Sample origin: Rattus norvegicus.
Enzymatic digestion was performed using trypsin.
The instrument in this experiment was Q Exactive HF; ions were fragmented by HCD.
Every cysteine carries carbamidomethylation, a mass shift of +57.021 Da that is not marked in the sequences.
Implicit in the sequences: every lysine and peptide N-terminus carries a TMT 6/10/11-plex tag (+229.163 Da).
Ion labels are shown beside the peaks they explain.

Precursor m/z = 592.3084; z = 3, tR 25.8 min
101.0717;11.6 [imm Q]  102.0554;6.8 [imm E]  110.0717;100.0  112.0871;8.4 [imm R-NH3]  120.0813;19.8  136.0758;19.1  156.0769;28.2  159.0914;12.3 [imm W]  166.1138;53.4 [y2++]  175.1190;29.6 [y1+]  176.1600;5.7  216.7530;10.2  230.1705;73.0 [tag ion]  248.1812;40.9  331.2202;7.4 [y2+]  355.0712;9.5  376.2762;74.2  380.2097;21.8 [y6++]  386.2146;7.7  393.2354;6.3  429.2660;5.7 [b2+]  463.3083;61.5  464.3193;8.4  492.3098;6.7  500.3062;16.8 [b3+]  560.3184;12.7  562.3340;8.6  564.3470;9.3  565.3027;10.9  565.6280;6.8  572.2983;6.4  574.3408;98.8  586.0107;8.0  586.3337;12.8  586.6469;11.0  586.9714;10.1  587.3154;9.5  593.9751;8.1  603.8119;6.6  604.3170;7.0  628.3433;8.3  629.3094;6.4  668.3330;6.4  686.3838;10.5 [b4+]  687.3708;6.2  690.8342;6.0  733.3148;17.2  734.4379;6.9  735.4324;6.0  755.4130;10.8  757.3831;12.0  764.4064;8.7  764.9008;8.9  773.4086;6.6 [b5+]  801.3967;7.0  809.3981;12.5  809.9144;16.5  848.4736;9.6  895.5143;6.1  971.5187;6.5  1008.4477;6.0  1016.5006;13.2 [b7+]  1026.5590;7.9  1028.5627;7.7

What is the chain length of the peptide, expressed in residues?
A total of 13 residues.

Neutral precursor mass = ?
Take the m/z, subtract 1.00728, multiply what remains by 3, and you get 1773.903 Da.

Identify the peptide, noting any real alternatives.
1. AQAWSQDIAEDRR, probability 99%

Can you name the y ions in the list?
y1, y2 and y6.

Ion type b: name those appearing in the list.
b2, b3, b4, b5 and b7.

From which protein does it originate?
Cullin-7 (Cul7, D3ZEF4), residues 970 to 982.